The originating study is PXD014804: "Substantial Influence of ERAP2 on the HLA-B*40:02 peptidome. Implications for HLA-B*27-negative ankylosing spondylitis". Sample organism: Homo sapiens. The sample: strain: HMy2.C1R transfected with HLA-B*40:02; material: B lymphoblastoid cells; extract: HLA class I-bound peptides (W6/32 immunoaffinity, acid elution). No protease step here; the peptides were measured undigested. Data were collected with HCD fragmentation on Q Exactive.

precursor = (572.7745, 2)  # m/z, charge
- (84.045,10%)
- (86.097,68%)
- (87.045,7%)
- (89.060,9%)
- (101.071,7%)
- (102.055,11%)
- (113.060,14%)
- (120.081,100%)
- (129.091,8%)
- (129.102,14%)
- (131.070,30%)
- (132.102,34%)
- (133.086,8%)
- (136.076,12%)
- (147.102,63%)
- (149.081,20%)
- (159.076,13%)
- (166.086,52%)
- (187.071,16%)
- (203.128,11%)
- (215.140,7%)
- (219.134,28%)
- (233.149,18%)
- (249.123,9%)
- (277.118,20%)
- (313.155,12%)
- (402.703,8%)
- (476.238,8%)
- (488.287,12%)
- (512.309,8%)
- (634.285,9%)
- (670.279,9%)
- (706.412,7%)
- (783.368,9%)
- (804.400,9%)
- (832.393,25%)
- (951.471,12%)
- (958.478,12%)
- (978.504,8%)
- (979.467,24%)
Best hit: GENVREFFF
Match probability: 90%
Next best: nothing close
Elemental formula: C54H73N13O15
Precursor error: -0.4 ppm
Matched intensity: 39%
Bond coverage: 3 of 8
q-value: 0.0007
Source protein: Ras-related protein Rab-34 (RAB34, Q9BZG1)
Protein's organism: Homo sapiens
Observed mass: 1143.534 Da
Residues the ladder does not order: G1-E2, N3-F7
Assigned peaks:
84.045: imm(E-H2O)
102.055: imm(E)
120.081: imm(F)
159.076: a(2)
166.086: y(1)
187.071: b(2)
313.155: y(2)
804.400: a(7)
832.393: b(7)
951.471: a(8)
958.478: y(7)
979.467: b(8)